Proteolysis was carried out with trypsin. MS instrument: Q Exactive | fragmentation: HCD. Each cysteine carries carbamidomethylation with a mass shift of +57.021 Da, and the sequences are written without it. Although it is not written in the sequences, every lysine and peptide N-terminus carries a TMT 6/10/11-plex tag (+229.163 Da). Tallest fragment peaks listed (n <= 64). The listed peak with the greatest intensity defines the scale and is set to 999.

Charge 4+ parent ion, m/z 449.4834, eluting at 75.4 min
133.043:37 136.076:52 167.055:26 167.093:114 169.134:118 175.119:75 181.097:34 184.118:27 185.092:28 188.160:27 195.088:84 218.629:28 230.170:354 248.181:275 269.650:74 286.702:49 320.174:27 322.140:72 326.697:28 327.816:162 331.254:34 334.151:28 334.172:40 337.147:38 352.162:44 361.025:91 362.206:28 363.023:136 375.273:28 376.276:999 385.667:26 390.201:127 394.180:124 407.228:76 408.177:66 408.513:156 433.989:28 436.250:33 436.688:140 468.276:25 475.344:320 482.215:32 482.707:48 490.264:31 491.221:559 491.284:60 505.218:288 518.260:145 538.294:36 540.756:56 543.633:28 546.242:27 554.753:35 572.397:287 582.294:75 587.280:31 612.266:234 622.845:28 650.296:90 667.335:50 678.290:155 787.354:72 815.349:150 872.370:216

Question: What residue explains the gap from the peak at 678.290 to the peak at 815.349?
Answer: Gap 137.059: histidine (H), residue mass 137.059.

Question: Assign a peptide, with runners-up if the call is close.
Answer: CQCHGHVDPVK (confidence 0.99)

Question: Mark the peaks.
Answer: Imm-C(cam) at 133.043 | int. HG-28 at 167.093 | int. HG at 195.088 | cleaved tag at 230.170 | y3^2+ at 286.702 | b6^3+ at 337.147 | int. HVD at 352.162 | a1 at 362.206 | y1 at 376.276 | b1 at 390.201 | b4^2+ at 408.177 | b8^3+ at 408.513 | b5^2+ at 436.688 | y2 at 475.344 | a2 at 490.264 | b6^2+ at 505.218 | b2 at 518.260 | b7-17^2+ at 546.242 | b7^2+ at 554.753 | y3 at 572.397 | b8^2+ at 612.266 | a3 at 650.296 | b3 at 678.290 | a4 at 787.354 | b4 at 815.349 | b5 at 872.370

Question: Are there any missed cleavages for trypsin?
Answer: It has none.

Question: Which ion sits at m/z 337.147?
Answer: For m/z 337.147, the assignment is b6^3+: the first 6 residues (CQCHGH), charge 3+.